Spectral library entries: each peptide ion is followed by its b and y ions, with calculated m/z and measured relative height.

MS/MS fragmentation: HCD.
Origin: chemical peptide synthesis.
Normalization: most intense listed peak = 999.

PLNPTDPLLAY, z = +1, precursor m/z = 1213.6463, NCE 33
211.144	390	b2
325.187	929	b3
422.240	110	b4
523.287	120	b5
576.339	240	y5
638.314	999	b6
848.451	250	b8
889.467	180	y8
961.535	180	b9

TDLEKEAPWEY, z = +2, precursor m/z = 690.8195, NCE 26
182.081	899	y1
217.082	559	b2
311.124	150	y2
330.166	170	b3
442.722	130	b8^2
459.209	120	b4
535.761	260	b9^2
582.782	60	y9^2
594.256	649	y4
600.283	340	b10^2
665.293	90	y5
716.346	190	b6
787.383	999	b7
884.436	180	b8
922.430	220	y7
1051.473	270	y8
1070.515	979	b9
1164.557	270	y9
1199.558	410	b10

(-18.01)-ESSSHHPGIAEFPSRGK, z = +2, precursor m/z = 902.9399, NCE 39
147.113	20	y1
204.134	20	y2
360.235	20	y3
373.135	10	b4
446.238	10	y8^2
510.194	649	b5
544.320	120	y5
647.253	180	b6
691.389	200	y6
744.306	10	b7
801.327	10	b8
820.431	40	y7
891.468	90	y8
914.411	20	b9
1004.552	30	y9
1061.574	110	y10
1114.491	20	b11
1158.627	999	y11
1295.686	110	y12